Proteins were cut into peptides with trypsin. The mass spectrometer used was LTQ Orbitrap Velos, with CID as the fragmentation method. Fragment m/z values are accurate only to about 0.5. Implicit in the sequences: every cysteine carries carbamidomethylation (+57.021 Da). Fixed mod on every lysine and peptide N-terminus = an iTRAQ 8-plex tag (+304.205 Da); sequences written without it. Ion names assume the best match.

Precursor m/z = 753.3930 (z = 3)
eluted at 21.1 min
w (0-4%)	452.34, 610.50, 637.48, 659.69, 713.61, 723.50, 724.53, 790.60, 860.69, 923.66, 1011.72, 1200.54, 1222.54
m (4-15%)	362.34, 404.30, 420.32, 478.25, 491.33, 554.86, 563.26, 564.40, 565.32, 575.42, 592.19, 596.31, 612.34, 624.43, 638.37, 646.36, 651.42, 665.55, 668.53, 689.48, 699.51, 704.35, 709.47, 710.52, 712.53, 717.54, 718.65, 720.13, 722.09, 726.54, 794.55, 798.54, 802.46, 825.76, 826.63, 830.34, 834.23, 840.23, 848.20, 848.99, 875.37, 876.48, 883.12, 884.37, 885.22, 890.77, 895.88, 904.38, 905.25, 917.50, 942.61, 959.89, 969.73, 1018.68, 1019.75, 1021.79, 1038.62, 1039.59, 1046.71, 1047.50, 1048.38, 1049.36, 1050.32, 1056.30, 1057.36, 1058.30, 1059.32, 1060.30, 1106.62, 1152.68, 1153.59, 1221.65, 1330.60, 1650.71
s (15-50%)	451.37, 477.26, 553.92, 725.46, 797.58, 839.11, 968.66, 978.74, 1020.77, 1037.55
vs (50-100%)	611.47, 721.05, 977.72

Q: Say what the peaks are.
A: 451.37 y1; 564.40 y2; 665.55 y3; 794.55 y4; 923.66 y5; 1037.55 y6; 1152.68 y7; 790.60 y11²⁺; 362.34 b1; 491.33 b2; 592.19 b3; 1106.62 b8; 553.92 b8²⁺; 1221.65 b9; 611.47 b9²⁺; 668.53 b10²⁺; 797.58 b12²⁺; 848.20 b13²⁺; 904.38 b14²⁺; 839.11 b13-H2O²⁺; 895.88 b14-NH3²⁺ or b14-H2O²⁺; 452.34 y1 isotope; 1038.62 y6 isotope; 1153.59 y7 isotope; 1222.54 b9 isotope

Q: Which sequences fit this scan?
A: GETSGRVDDNEETIK - 99%

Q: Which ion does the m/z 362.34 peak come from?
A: The peak at m/z 362.34 comes from b1, that is, the first residue (G), charge 1+.

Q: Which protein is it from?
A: Adenylate kinase isoenzyme 1 (Ak1, P39069, Rattus norvegicus), residues 133 to 147; it is shared, with other genes numbering 1.